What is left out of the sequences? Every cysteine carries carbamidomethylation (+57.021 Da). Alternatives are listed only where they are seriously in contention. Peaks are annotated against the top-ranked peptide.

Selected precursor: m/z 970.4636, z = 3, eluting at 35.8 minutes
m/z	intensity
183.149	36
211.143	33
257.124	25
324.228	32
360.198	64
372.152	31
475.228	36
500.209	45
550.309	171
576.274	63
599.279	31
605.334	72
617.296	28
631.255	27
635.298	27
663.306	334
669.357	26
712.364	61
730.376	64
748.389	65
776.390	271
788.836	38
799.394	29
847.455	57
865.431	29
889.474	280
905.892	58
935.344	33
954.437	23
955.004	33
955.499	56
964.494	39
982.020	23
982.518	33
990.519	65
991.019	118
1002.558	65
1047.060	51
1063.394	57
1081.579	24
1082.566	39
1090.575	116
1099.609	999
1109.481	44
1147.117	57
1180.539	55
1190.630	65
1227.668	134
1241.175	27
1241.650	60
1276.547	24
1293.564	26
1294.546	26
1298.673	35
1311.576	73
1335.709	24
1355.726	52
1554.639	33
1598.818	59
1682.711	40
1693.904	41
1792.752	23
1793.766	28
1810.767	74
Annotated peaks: int(PI-CO) (183.149) | int(PI) (211.143) | int(QQ) (257.124) | int(PIL) (324.228) | y(3)+ (360.198) | int(N(+0.98)GAQ) (372.152) | y(4)+ (475.228) | y(10)++ (550.309) | y(5)+ (576.274) | y(11)-H2O++ (605.334) | b(6)-H2O+ (617.296) | b(6)+ (635.298) | y(6)+ (663.306) | y(12)-H2O++ (669.357) | b(7)-H2O+ (730.376) | b(7)+ (748.389) | y(7)+ (776.390) | y(16)++ (865.431) | y(8)+ (889.474) | y(9)+ (1002.558) | y(10)+ (1099.609) | b(10)+ (1109.481) | b(11)+ (1180.539) | y(11)+ (1227.668) | b(12)-H2O+ (1293.564) | b(12)-NH3+ (1294.546) | b(12)+ (1311.576) | y(12)+ (1355.726) | y(15)+ (1598.818) | b(16)+ (1682.711) | b(17)-H2O+ (1792.752) | b(17)-NH3+ (1793.766) | b(17)+ (1810.767)
Ranked matches:
#1 FSPTTTLSNCAMN(+0.98)GAQQPILLSTDQGR - 95%
PTMs: deamidation on N13
Chemical formula: C121H197N35O44S2
Mass error: -0.2 ppm
Intensity explained: 70%
Bond coverage: 15 of 26
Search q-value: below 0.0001
Organism: Ferrimicrobium acidiphilum
Observed mass: 2908.369 Da
Residues the ladder does not order: F1-T6, S8-C10, N13-A15, Q25-R27

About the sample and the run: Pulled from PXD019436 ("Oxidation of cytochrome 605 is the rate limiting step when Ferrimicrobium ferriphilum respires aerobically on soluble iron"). Taxon: Ferrimicrobium acidiphilum DSM 19497. The study asks which respiratory proteins let the acidophilic actinobacterium Ferrimicrobium acidiphilum oxidise extracellular ferrous iron, combining in situ absorbance kinetics on intact cells with genomic and proteomic analysis. For the proteome, a single cell pellet was digested and fractionated offline into 12 fractions, each analysed by LC-MS/MS. Recorded for this sample: strain: DSM 19497; material: cells. Protein cleavage by trypsin. Instrument = Orbitrap Fusion; fragmentation = HCD.